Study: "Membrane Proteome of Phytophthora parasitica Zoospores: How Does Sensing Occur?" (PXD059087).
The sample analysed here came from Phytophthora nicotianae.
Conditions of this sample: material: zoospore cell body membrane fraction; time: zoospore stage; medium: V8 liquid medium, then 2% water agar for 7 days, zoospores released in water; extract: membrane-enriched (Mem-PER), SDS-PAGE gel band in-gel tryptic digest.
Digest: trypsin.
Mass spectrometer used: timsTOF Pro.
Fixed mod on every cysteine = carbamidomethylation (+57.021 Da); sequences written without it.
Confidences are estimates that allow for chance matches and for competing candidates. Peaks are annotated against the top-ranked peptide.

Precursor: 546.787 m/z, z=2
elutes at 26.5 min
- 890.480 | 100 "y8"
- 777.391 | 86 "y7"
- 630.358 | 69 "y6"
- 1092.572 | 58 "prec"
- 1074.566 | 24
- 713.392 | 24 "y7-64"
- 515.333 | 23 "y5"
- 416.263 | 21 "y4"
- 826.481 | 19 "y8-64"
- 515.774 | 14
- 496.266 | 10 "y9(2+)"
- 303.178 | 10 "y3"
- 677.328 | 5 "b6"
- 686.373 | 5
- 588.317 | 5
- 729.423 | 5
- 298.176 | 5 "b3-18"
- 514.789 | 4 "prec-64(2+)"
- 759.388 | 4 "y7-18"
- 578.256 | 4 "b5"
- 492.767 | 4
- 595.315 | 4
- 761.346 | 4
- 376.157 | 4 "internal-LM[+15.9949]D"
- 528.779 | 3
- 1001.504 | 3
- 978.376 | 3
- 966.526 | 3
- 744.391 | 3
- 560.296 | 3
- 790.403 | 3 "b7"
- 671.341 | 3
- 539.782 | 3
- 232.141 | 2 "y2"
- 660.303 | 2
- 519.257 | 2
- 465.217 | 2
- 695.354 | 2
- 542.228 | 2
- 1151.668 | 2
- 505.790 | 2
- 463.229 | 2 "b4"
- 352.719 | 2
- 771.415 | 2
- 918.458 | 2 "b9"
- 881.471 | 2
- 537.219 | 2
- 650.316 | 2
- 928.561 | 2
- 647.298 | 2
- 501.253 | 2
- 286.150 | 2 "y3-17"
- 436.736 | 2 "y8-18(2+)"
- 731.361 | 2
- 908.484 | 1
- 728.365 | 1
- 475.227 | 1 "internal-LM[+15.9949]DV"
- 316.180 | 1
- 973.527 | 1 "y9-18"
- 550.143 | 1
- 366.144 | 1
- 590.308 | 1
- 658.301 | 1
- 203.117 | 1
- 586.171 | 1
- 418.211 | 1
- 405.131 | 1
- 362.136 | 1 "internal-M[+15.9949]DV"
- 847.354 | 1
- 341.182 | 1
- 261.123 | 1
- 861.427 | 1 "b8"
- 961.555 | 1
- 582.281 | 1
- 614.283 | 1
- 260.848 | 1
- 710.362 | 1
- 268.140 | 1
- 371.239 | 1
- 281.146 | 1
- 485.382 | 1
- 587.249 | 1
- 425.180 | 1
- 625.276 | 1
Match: TTLM[+15.9949]DVIAGR
Confidence: secure
Runners-up: none
Modified residues: oxidation on M4
Elemental formula: C45H81N13O16S
Calculated mass: 1091.5645 Da
Intensity explained: 76%
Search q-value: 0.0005
Order taken from the database: none